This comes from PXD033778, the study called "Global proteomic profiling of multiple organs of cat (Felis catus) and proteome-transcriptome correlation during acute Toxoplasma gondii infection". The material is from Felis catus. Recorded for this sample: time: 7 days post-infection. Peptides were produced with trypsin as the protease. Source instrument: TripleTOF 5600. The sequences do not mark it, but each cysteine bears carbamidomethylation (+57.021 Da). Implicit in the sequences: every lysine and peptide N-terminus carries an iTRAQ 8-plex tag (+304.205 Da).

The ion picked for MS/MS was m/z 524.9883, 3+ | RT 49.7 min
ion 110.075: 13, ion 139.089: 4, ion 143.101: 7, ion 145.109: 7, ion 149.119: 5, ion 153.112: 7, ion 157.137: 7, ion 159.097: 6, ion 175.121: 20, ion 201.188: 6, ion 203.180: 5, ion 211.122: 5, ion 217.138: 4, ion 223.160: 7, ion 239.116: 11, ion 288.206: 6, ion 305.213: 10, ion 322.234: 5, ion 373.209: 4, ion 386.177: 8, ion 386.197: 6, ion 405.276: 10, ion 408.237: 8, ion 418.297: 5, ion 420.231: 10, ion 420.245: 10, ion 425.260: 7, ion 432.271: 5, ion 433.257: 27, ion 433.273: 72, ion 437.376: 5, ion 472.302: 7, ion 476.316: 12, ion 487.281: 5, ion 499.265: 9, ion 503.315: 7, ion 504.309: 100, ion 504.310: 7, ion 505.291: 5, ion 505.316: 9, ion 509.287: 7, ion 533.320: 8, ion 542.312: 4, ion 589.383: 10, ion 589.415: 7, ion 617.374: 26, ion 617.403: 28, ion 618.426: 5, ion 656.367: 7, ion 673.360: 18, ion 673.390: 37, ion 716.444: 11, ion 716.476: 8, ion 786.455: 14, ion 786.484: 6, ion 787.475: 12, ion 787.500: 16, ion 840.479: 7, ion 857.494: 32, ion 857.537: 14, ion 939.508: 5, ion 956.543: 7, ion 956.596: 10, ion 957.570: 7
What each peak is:
175.121,y1
288.206,y2
425.260,y3
673.390,y5
786.455,y6
857.494,y7
433.273,b1
504.309,b2
617.403,b3
787.500,b5
408.237,y3-NH3
509.287,y4-NH3
840.479,y7-NH3
420.245,y7-H2O^2+
487.281,b2-NH3
405.276,a1
476.316,a2
239.116,int TH
499.265,int IFTH
305.213,whole tag
505.316,b2 iso1
Best match: QALVAIFTHLR
How sure: near certain, 99%
PTMs: only the fixed ones
Molecular formula: C66[13C]7H121N20[15N]O17
Calculated mass: 1571.9455 Da
Precursor error: -1.5 ppm
Matched intensity: 55%
Cleavages seen: 9 of 10
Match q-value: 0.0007
Protein match: AAA+ ATPase domain-containing protein (DYNC1H1, A0ABI7XU61)
Location: 355-365
Species: Felis catus
Observed mass: 1571.943 Da
Stretches of unproven order: F7-T8